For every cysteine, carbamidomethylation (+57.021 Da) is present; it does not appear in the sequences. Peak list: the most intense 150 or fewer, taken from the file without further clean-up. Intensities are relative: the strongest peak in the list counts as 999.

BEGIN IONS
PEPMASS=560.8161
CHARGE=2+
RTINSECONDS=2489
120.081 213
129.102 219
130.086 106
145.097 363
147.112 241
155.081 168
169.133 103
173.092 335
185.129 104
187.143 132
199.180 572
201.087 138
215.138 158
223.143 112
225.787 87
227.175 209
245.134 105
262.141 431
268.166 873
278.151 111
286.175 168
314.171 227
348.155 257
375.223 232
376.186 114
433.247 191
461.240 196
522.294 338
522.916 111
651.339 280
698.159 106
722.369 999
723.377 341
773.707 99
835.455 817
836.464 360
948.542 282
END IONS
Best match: ATLLAEFIDK, probability 99%
PTMs: none | Calculated monoisotopic mass: 1119.6176 Da | Neutral mass: 1119.618 Da
Annotation:
- y1+, 147.112
- y2+, 262.141
- y3+, 375.223
- y4+, 522.294
- y5+, 651.339
- y6+, 722.369
- y7+, 835.455
- y8+, 948.542
- b2+, 173.092
- b3+, 286.175
- y1-H2O+, 129.102
- y1-NH3+, 130.086
- b2-H2O+, 155.081
- b3-H2O+, 268.166
- a2+, 145.097
- int(LA), 185.129
- int(TL-CO), 187.143
- int(LL-CO), 199.180
- int(AE), 201.087
- int(TL), 215.138
- int(LL), 227.175
- int(LAE), 314.171
- int(AEF), 348.155
- int(FID), 376.186
- int(LAEF), 461.240
- immonium F, 120.081
- y6+ 13C, 723.377
- y7+ 13C, 836.464

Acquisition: Proteins were digested with trypsin. How were the spectra acquired? On Q Exactive HF, using HCD.